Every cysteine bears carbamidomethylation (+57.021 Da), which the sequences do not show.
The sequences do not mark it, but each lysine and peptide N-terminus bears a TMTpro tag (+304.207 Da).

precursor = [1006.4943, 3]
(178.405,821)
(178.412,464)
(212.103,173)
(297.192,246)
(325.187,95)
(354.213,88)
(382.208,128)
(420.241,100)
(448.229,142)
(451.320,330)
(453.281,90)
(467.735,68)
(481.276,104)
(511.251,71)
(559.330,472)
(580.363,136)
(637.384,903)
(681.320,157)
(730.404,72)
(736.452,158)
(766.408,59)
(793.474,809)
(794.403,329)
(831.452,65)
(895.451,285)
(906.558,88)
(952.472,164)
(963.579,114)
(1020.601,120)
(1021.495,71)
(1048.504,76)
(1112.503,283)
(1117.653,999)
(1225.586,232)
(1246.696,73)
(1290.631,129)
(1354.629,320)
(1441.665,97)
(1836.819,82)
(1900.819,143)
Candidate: DM(ox)NLTGCLESGGSEEPGGIGVGEK
Estimated probability: 0.99
Calculated mass: 3016.4615 Da; Error: -0.1 ppm; Explained intensity: 78%
Fragment assignments:
(178.405,821) <none>
(178.412,464) <none>
(212.103,173) <internal PGG>
(297.192,246) <none>
(325.187,95) <internal PGGI>
(354.213,88) <none>
(382.208,128) <internal PGGIG>
(420.241,100) <b1>
(448.229,142) <none>
(451.320,330) <y1>
(453.281,90) <none>
(467.735,68) <none>
(481.276,104) <internal PGGIGV>
(511.251,71) <none>
(559.330,472) <y9(2+)>
(580.363,136) <y2>
(637.384,903) <y3>
(681.320,157) <b3>
(730.404,72) <b4-CH4SO>
(736.452,158) <y4>
(766.408,59) <a4>
(793.474,809) <y5>
(794.403,329) <b4>
(831.452,65) <b5-CH4SO>
(895.451,285) <b5>
(906.558,88) <y6>
(952.472,164) <b6>
(963.579,114) <y7>
(1020.601,120) <y8>
(1021.495,71) <none>
(1048.504,76) <b7-CH4SO>
(1112.503,283) <b7>
(1117.653,999) <y9>
(1225.586,232) <b8>
(1246.696,73) <y10>
(1290.631,129) <b9-CH4SO>
(1354.629,320) <b9>
(1441.665,97) <b10>
(1836.819,82) <b15-CH4SO>
(1900.819,143) <b15>

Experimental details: Species sampled: Homo sapiens. Sample conditions: strain: HCT116; material: cell lysate; extract: soluble fraction after 48-58 °C heat gradient; multiplexed treatments: water control, O-acetyl-ADP-ribose, ADP-ribose, nicotinamide, NAD, AMP (1 mM each). The sample was digested using trypsin. These are HCD spectra acquired on Orbitrap Fusion Lumos.